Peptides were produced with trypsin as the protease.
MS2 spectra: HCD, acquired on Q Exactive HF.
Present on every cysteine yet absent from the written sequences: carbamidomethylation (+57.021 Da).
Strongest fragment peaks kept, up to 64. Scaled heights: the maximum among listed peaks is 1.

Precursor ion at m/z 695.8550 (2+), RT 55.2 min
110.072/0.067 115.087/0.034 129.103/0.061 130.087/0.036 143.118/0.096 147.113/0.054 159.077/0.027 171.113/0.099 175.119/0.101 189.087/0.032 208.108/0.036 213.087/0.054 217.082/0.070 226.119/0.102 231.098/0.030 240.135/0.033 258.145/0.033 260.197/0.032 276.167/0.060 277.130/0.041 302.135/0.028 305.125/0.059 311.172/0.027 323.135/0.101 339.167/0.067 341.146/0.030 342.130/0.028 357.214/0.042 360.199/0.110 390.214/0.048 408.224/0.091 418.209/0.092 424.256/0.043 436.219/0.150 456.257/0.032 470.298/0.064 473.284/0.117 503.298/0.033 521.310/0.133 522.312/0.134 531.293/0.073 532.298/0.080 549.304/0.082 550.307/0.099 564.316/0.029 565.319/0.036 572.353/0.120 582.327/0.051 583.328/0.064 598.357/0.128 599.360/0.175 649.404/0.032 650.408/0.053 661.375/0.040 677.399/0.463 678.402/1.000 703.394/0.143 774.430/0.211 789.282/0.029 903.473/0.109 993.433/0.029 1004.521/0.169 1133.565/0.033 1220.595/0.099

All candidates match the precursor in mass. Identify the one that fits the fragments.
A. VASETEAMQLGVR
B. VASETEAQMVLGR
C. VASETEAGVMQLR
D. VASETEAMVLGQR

(D)

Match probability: 99%
Assigned peaks: 774.430 y7, 1004.521 y9, 703.394 y6, 572.353 y5, 473.284 y4, 360.199 y3, 903.473 y8, 175.119 y1, 1220.595 y11, 171.113 b2, 143.118 a2, 258.145 b3, 1133.565 y10, 240.135 b3-H2O, 456.257 y4-NH3, 302.135 int TEA